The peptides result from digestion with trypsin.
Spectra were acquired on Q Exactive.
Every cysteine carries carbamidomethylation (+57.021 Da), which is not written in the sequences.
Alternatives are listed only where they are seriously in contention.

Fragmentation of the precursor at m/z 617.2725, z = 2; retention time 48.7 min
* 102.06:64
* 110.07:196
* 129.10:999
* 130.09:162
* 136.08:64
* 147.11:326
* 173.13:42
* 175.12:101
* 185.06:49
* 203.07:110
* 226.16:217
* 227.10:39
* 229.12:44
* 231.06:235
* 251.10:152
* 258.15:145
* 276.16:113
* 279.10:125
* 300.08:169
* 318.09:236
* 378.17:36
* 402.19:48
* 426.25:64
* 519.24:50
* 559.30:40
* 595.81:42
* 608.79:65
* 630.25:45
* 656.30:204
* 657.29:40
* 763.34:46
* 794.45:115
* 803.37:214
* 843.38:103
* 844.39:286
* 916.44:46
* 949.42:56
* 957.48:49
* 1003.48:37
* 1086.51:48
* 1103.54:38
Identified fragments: 102.06 immonium E, 110.07 immonium H, 129.10 y_1-H2O, 130.09 y_1-NH3, 147.11 y_1, 203.07 a_2, 231.06 b_2, 258.15 y_2-H2O, 276.16 y_2, 300.08 b_3-H2O, 318.09 b_3, 402.19 y_6^2, 519.24 y_4, 656.30 y_5, 803.37 y_6, 916.44 y_7, 1003.48 y_8
Peptide call: DDSIFHNEEK (secure, 99%)
Modified residues: none | Elemental formula: C52H76N14O21 | Backbone bonds with an ion: 7 of 9 | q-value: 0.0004